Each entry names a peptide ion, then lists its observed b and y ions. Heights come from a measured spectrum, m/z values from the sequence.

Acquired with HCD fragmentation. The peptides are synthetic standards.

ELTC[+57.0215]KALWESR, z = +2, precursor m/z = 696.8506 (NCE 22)
	pk 175.12 10 <y1>
	pk 243.13 12 <b2>
	pk 262.15 64 <y2>
	pk 344.18 9 <b3>
	pk 391.19 23 <y3>
	pk 504.21 4 <b4>
	pk 525.26 27 <y8 2+>
	pk 575.79 100 <y9 2+>
	pk 577.27 32 <y4>
	pk 632.33 49 <y10 2+>
	pk 690.36 37 <y5>
	pk 703.34 20 <b6>
	pk 761.39 71 <y6>
	pk 816.43 18 <b7>
	pk 889.49 25 <y7>
	pk 1002.51 4 <b8>
	pk 1049.52 23 <y8>
	pk 1131.55 23 <b9>
	pk 1150.57 19 <y9>

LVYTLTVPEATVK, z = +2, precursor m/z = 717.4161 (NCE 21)
	pk 147.11 2 <y1>
	pk 213.16 39 <b2>
	pk 246.18 2 <y2>
	pk 347.23 3 <y3>
	pk 376.22 16 <b3>
	pk 418.27 2 <y4>
	pk 477.27 23 <b4>
	pk 479.28 2 <y9 2+>
	pk 529.81 1 <y10 2+>
	pk 547.31 1 <y5>
	pk 590.35 20 <b5>
	pk 611.34 36 <y11 2+>
	pk 644.36 86 <y6>
	pk 660.87 1 <y12 2+>
	pk 691.40 10 <b6>
	pk 743.43 35 <y7>
	pk 790.47 5 <b7>
	pk 844.48 100 <y8>
	pk 957.56 29 <y9>
	pk 1058.61 28 <y10>
	pk 1188.65 1 <b11>
	pk 1221.67 31 <y11>
	pk 1320.74 1 <y12>

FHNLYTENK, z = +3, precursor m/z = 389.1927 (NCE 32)
	pk 147.11 13 <y1>
	pk 246.13 2 <y4 2+>
	pk 261.16 55 <y2>
	pk 285.13 86 <b2>
	pk 388.69 1 <b6 2+>
	pk 390.20 11 <y3>
	pk 399.18 100 <b3>
	pk 491.25 54 <y4>
	pk 512.26 29 <b4>
	pk 654.31 4 <y5>
	pk 675.32 1 <b5>

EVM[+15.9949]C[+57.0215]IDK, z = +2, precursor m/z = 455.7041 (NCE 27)
	pk 147.11 43 <y1>
	pk 229.12 9 <b2>
	pk 262.14 98 <y2>
	pk 341.65 51 <y5 2+>
	pk 375.22 33 <y3>
	pk 391.18 12 <y6 2+>
	pk 535.25 100 <y4>
	pk 536.18 8 <b4>
	pk 682.29 98 <y5>
	pk 781.36 7 <y6>

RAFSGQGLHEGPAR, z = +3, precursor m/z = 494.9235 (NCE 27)
	pk 175.12 22 <y1>
	pk 324.17 8 <b6 2+>
	pk 333.67 100 <y6 2+>
	pk 343.21 15 <y3>
	pk 352.68 15 <b7 2+>
	pk 375.21 4 <b3>
	pk 390.21 7 <y7 2+>
	pk 400.23 86 <y4>
	pk 418.72 12 <y8 2+>
	pk 462.25 4 <b4>
	pk 477.75 71 <b9 2+>
	pk 482.75 3 <y9 2+>
	pk 511.26 15 <y10 2+>
	pk 519.27 14 <b5>
	pk 529.27 100 <y5>
	pk 542.27 52 <b10 2+>
	pk 570.78 22 <b11 2+>
	pk 619.31 10 <b12 2+>
	pk 628.31 8 <y12 2+>
	pk 647.33 14 <b6>
	pk 654.83 22 <b13 2+>
	pk 663.83 15 <y13 2+>
	pk 666.33 74 <y6>
	pk 704.35 65 <b7>
	pk 779.42 6 <y7>
	pk 817.43 79 <b8>
	pk 836.44 8 <y8>

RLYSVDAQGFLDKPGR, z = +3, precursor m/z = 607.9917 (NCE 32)
	pk 165.10 1 <y3 2+>
	pk 175.12 8 <y1>
	pk 229.15 14 <y4 2+>
	pk 232.14 3 <y2>
	pk 260.65 1 <b4 2+>
	pk 270.19 3 <b2>
	pk 286.66 6 <y5 2+>
	pk 310.18 2 <b5 2+>
	pk 329.19 63 <y3>
	pk 343.20 19 <y6 2+>
	pk 367.70 10 <b6 2+>
	pk 403.21 15 <b7 2+>
	pk 416.74 17 <y7 2+>
	pk 433.26 9 <b3>
	pk 445.25 28 <y8 2+>
	pk 457.29 74 <y4>
	pk 467.24 4 <b8 2+>
	pk 495.75 21 <b9 2+>
	pk 509.28 6 <y9 2+>
	pk 520.29 18 <b4>
	pk 544.80 12 <y10 2+>
	pk 569.29 1 <b10 2+>
	pk 572.32 73 <y5>
	pk 602.31 42 <y11 2+>
	pk 619.36 28 <b5>
	pk 651.84 1 <y12 2+>
	pk 685.40 57 <y6>
	pk 695.36 2 <y13 2+>
	pk 734.38 100 <b6>
	pk 776.89 1 <y14 2+>
	pk 795.92 1 <b14 2+>
	pk 805.42 41 <b7>
	pk 824.43 1 <b15 2+>
	pk 832.47 19 <y7>
	pk 889.49 57 <y8>
	pk 933.48 17 <b8>
	pk 990.50 40 <b9>
	pk 1017.55 5 <y9>
	pk 1088.58 2 <y10>
	pk 1137.57 15 <b10>
	pk 1203.61 1 <y11>
	pk 1250.65 3 <b11>
	pk 1365.68 6 <b12>

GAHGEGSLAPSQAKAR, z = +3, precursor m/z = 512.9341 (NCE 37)
	pk 175.12 12 <y1>
	pk 246.16 8 <y2>
	pk 266.12 14 <b3>
	pk 323.15 6 <b4>
	pk 330.69 15 <y6 2+>
	pk 374.25 10 <y3>
	pk 379.22 45 <y7 2+>
	pk 445.29 20 <y4>
	pk 452.19 8 <b5>
	pk 509.21 9 <b6>
	pk 573.35 31 <y5>
	pk 596.24 35 <b7>
	pk 660.38 46 <y6>
	pk 709.33 17 <b8>
	pk 757.43 100 <y7>
	pk 780.36 17 <b9>
	pk 828.47 12 <y8>

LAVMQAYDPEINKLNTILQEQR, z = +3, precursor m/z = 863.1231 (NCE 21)
	pk 175.12 3 <y1>
	pk 185.13 27 <b2>
	pk 284.20 43 <b3>
	pk 303.18 4 <y2>
	pk 415.24 18 <b4>
	pk 432.22 5 <y3>
	pk 543.30 25 <b5>
	pk 560.28 9 <y4>
	pk 614.33 31 <b6>
	pk 621.86 4 <y10 2+>
	pk 673.36 15 <y5>
	pk 678.88 10 <y11 2+>
	pk 735.43 5 <y12 2+>
	pk 737.37 4 <b13 2+>
	pk 777.40 10 <b7>
	pk 786.45 7 <y6>
	pk 793.92 7 <b14 2+>
	pk 848.47 91 <y14 2+>
	pk 850.94 4 <b15 2+>
	pk 887.49 9 <y7>
	pk 892.42 19 <b8>
	pk 901.46 5 <b16 2+>
	pk 905.99 46 <y15 2+>
	pk 958.00 4 <b17 2+>
	pk 987.52 92 <y16 2+>
	pk 1001.54 12 <y8>
	pk 1014.55 5 <b18 2+>
	pk 1023.04 100 <y17 2+>
	pk 1078.57 20 <b19 2+>
	pk 1087.07 71 <y18 2+>
	pk 1114.62 3 <y9>
	pk 1118.52 2 <b10>
	pk 1152.59 52 <y19 2+>
	pk 1202.12 15 <y20 2+>
	pk 1231.60 3 <b11>
	pk 1237.64 2 <y21 2+>

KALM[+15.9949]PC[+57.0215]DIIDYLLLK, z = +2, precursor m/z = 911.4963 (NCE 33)
	pk 147.11 37 <y1>
	pk 200.14 6 <b2>
	pk 260.20 55 <y2>
	pk 313.22 16 <b3>
	pk 373.28 32 <y3>
	pk 416.69 1 <b7 2+>
	pk 460.26 33 <b4>
	pk 473.23 9 <b8 2+>
	pk 486.36 14 <y4>
	pk 529.77 10 <b9 2+>
	pk 587.29 45 <b10 2+>
	pk 649.43 39 <y5>
	pk 668.82 36 <b11 2+>
	pk 681.87 30 <y11 2+>
	pk 717.34 2 <b6>
	pk 725.36 11 <b12 2+>
	pk 755.39 5 <y12 2+>
	pk 764.46 14 <y6>
	pk 781.90 4 <b13 2+>
	pk 811.93 1 <y13 2+>
	pk 832.37 14 <b7>
	pk 847.45 3 <y14 2+>
	pk 877.54 11 <y7>
	pk 945.45 22 <b8>
	pk 990.62 9 <y8>
	pk 1058.54 13 <b9>
	pk 1105.65 9 <y9>
	pk 1173.56 65 <b10>
	pk 1265.68 6 <y10>
	pk 1336.63 34 <b11>
	pk 1362.73 100 <y11>
	pk 1449.71 26 <b12>
	pk 1509.77 7 <y12>
	pk 1562.80 14 <b13>
	pk 1675.88 3 <b14>
	pk 1693.89 1 <y14>

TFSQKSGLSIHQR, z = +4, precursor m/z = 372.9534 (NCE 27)
	pk 175.12 97 <y1>
	pk 220.62 23 <y3 2+>
	pk 303.18 38 <y2>
	pk 377.22 16 <y6 2+>
	pk 405.73 22 <y7 2+>
	pk 414.23 98 <y11 3+>
	pk 440.24 100 <y3>
	pk 449.25 65 <y8 2+>
	pk 463.25 43 <y12 3+>
	pk 513.30 57 <y9 2+>
	pk 553.32 17 <y4>
	pk 640.35 43 <y5>
	pk 897.49 13 <y8>

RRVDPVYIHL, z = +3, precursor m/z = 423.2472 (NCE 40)
	pk 132.10 9 <y1>
	pk 157.11 10 <b2 2+>
	pk 206.64 1 <b3 2+>
	pk 264.16 100 <b4 2+>
	pk 269.16 19 <y2>
	pk 312.68 5 <b5 2+>
	pk 313.21 1 <b2>
	pk 362.22 17 <b6 2+>
	pk 382.24 2 <y3>
	pk 412.28 2 <b3>
	pk 443.75 12 <b7 2+>
	pk 500.29 1 <b8 2+>
	pk 527.30 13 <b4>
	pk 545.31 1 <y4>
	pk 624.36 1 <b5>
	pk 644.38 1 <y5>
	pk 723.43 5 <b6>
	pk 886.49 4 <b7>

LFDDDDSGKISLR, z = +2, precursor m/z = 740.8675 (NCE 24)
	pk 175.12 14 <y1>
	pk 261.16 33 <b2>
	pk 288.20 6 <y2>
	pk 375.24 39 <y3>
	pk 376.19 15 <b3>
	pk 438.25 3 <y8 2+>
	pk 488.32 24 <y4>
	pk 491.21 12 <b4>
	pk 495.76 12 <y9 2+>
	pk 553.28 40 <y10 2+>
	pk 606.24 12 <b5>
	pk 610.79 100 <y11 2+>
	pk 616.41 6 <y5>
	pk 673.44 16 <y6>
	pk 684.33 85 <y12 2+>
	pk 721.27 15 <b6>
	pk 760.47 36 <y7>
	pk 808.30 3 <b7>
	pk 875.49 25 <y8>
	pk 990.52 24 <y9>
	pk 993.42 10 <b9>
	pk 1105.55 20 <y10>
	pk 1106.50 16 <b10>
	pk 1193.53 1 <b11>
	pk 1220.58 65 <y11>
	pk 1306.62 5 <b12>
	pk 1367.64 4 <y12>